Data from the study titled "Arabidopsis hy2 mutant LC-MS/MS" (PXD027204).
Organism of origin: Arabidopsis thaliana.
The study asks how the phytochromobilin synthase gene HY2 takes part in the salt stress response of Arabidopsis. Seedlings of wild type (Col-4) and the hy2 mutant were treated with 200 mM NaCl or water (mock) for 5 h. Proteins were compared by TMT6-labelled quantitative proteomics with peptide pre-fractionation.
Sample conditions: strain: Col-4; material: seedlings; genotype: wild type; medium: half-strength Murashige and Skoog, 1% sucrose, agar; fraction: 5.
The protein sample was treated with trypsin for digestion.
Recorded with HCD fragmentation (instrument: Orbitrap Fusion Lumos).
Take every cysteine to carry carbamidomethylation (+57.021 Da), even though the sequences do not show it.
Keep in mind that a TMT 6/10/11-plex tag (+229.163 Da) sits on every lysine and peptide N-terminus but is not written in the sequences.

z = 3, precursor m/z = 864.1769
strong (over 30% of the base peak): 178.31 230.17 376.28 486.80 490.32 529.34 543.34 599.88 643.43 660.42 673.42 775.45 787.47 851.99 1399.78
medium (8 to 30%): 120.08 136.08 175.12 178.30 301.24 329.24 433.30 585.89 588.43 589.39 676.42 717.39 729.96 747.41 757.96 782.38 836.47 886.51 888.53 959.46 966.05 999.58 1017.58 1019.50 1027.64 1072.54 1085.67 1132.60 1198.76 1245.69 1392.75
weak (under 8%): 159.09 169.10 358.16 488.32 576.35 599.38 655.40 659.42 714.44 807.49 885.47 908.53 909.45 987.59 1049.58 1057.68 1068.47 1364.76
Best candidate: KNSPSIIFIDELDAVGGK
Confidence: 0.99
PTMs: only the fixed ones | Chemical formula: C109[13C]12H199N24[15N]3O34 | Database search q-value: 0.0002 | Observed mass: 2589.509 Da
Fragment assignments:
376.28	y1
433.30	y2
490.32	y3
589.39	y4
660.42	y5
775.45	y6
888.53	y7
1017.58	y8
1132.60	y9
1245.69	y10
1392.75	y11
486.80	b5^2
1085.67	b6
543.34	b6^2
1198.76	b7
599.88	b7^2
673.42	b8^2
729.96	b9^2
787.47	b10^2
851.99	b11^2
908.53	b12^2
966.05	b13^2
1057.68	a6
358.16	internal IDE
120.08	imm. F
230.17	tag ion